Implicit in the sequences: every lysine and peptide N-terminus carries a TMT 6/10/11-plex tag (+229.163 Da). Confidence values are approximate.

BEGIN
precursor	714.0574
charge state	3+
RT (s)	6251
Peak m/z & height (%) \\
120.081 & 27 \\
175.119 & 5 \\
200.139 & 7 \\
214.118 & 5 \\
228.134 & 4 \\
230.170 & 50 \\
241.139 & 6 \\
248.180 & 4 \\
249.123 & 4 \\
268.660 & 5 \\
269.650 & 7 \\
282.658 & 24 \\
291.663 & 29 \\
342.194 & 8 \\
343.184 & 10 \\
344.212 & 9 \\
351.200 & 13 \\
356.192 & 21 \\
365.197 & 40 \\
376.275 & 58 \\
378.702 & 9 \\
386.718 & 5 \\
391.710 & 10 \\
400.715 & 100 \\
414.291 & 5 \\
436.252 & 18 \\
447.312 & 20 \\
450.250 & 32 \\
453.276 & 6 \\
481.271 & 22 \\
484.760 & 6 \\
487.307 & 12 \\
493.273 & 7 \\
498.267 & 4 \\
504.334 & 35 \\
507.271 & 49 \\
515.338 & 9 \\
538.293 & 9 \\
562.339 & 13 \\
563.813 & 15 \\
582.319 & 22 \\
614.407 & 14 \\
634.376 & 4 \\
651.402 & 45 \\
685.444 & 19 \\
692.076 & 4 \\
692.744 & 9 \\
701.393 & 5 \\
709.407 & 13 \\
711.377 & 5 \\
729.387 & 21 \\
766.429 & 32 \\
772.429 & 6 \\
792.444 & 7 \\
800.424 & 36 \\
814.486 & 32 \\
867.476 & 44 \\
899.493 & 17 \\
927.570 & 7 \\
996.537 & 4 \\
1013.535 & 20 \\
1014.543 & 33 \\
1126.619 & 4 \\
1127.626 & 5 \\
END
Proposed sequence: NHTFAVNLFTDFQK
How sure: confident
Close rivals: -
Calculated mass: 2139.1519 Da
Bonds covered: 13 of 13
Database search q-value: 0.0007
Organism: Drosophila melanogaster
Order taken from the database: none
Explained peaks:
376.275	y1
504.334	y2
651.402	y3
766.429	y4
867.476	y5
1014.543	y6
1127.626	y7
344.212	b1
481.271	b2
241.139	b2++
582.319	b3
291.663	b3++
729.387	b4
365.197	b4++
800.424	b5
400.715	b5++
899.493	b6
450.250	b6++
1013.535	b7
507.271	b7++
1126.619	b8
563.813	b8++
487.307	y2-NH3
634.376	y3-NH3
996.537	y6-H2O
282.658	b3-H2O++
711.377	b4-H2O
356.192	b4-H2O++
391.710	b5-H2O++
498.267	b7-H2O++
453.276	a2
701.393	a4
772.429	a5
200.139	int NL-CO
214.118	int VN
228.134	int NL
249.123	int TF
120.081	imm. F
230.170	intact tag

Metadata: Material from Drosophila melanogaster was analysed. Sample details: run type: fraction series; strain: w1118; material: thorax (skeletal muscle), male; mixed conditions: age 1 week and 8 weeks; fraction: 7. The protease here was trypsin. MS/MS on Orbitrap Fusion, fragmentation by HCD.